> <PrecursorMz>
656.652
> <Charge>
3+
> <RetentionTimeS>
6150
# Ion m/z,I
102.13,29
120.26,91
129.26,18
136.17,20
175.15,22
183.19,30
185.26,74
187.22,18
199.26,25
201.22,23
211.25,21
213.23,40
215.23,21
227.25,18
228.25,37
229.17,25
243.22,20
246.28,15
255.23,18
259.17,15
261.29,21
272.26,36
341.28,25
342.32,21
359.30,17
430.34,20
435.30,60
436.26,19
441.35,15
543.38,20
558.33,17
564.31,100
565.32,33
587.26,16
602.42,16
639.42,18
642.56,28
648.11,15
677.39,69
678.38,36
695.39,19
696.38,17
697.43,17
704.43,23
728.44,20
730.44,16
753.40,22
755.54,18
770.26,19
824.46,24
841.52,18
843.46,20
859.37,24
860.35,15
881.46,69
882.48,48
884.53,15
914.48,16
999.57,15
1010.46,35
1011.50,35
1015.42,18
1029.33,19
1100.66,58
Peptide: INLMEEEVEGFLEYPR
Reliability: 99%
Mods: none; Calculated monoisotopic mass: 1966.9346 Da; Intensity explained: 45%; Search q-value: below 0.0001
Interpreted peaks: 120.26 = F immonium; 136.17 = Y immonium; 175.15 = y1; 228.25 = b2; 272.26 = y2; 341.28 = b3; 435.30 = y3; 436.26 = y3 isotope; 441.35 = y7++; 564.31 = y4; 565.32 = y4 isotope; 677.39 = y5; 678.38 = y5 isotope; 730.44 = b6; 824.46 = y6; 859.37 = b7; 860.35 = b7 isotope; 881.46 = y7; 882.48 = y7 isotope; 1010.46 = y8

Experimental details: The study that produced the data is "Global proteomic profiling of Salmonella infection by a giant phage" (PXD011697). Sample organism: Salmonella phage SPN3US. Sample conditions: material: cells; medium: M9CA medium with glucose. Proteins were proteolysed with trypsin. Analysis was carried out on Orbitrap Fusion Lumos. Fragment tolerance: 0.5 m/z.